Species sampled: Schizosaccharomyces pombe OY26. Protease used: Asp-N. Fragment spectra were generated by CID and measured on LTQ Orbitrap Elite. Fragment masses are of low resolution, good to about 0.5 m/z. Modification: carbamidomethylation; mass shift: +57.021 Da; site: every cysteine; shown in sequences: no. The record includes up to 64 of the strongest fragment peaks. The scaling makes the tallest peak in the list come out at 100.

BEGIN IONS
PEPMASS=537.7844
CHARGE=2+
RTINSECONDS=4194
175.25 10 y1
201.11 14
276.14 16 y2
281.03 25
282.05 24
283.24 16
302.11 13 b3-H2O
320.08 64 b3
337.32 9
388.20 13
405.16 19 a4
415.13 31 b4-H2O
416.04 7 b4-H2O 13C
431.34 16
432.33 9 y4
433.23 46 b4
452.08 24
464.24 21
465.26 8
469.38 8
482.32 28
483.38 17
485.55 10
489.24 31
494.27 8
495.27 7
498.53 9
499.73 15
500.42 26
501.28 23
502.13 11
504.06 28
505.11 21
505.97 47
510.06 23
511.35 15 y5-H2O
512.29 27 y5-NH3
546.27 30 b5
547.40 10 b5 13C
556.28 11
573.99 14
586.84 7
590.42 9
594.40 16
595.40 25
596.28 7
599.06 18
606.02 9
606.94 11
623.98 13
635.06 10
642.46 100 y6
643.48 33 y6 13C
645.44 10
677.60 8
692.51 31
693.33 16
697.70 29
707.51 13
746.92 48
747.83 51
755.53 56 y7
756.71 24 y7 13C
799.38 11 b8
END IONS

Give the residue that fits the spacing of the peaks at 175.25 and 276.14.
gap=100.89; residue=threonine (T); residue mass=101.05

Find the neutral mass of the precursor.
Mass (neutral) 1073.554 Da, computed as (m/z − 1.00728) × 2.

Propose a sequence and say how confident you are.
DGM[Oxidation]ILPGVTR [99%]

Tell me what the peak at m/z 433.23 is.
The peak at m/z 433.23 is the ion b4, which here means the first 4 residues (DGMI), charge 1+.

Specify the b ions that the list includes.
b3, b4, b5 and b8.

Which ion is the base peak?
m/z 642.46 corresponds to y6, i.e. the last 6 residues (LPGVTR), charge 1+.

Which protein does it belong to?
Branched-chain-amino-acid aminotransferase, mitochondrial (eca39, O14370), residues 316 to 325.